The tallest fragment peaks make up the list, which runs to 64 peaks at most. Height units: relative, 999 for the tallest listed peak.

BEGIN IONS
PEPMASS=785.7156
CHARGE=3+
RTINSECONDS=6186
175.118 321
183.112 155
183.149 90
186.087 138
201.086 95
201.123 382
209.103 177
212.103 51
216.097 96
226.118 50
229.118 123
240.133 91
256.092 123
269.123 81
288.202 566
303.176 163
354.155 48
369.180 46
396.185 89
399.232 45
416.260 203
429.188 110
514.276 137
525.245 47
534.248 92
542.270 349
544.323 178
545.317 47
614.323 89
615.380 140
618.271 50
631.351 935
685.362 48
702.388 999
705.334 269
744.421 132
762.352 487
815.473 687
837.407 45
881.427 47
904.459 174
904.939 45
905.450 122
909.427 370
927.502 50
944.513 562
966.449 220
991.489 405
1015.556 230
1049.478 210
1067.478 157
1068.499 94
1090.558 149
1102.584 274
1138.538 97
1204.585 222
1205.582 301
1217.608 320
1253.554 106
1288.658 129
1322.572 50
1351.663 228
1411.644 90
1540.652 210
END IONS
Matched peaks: y1 +R at 175.118; y2 +Q at 303.176; y3 +L at 416.260; y4 +Q at 544.323; y5 +S at 631.351; y6 +A at 702.388; y7 +L at 815.473; y8 +E at 944.513; y9 +A at 1015.556; y10 +S at 1102.584; y11 +D at 1217.608; y12 +A at 1288.658; b2 +HA at 209.103; b4 +YG at 429.188; b5 +I at 542.270; b6 +Y at 705.334; b7 +G at 762.352; b8 +F at 909.427; b9 +G at 966.449; b10 +T at 1067.478; b10^2+ at 534.248; b11 +A at 1138.538; b12 +D at 1253.554; b14 +SA at 1411.644; b15 +E at 1540.652; y3-17 at 399.232; y5-17 at 614.323; y6-17 at 685.362; y8-17 at 927.502; b3-18 at 354.155; b10-18 at 1049.478; b10-18^2+ at 525.245; b12-18^2+ at 618.271; b13-18 at 1322.572; a5 at 514.276; a8 at 881.427; int(AE) at 201.086; int(SQ) at 216.097
Ranking:
1) HAYGIYGFGTADSAELASQLQR: 99%
PTMs: none
Chemical formula: C104H155N29O34
Mass error: -1.8 ppm
Bond coverage: 19 of 21
Neutral mass: 2354.125 Da
Order not shown by the fragments: H1-A2, Y3-G4

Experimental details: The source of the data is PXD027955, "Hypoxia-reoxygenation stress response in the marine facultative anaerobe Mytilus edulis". In terms of species, the sample is from Mytilus edulis. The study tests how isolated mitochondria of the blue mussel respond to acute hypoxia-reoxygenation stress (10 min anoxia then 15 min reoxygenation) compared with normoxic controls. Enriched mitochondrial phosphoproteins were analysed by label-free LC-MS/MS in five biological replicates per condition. Sample details: material: digestive gland mitochondria; extract: phosphoprotein enrichment; treatment: hypoxia-reoxygenation (10 min anoxia, 15 min reoxygenation). Digestion enzyme: trypsin. Acquisition was done on Q Exactive.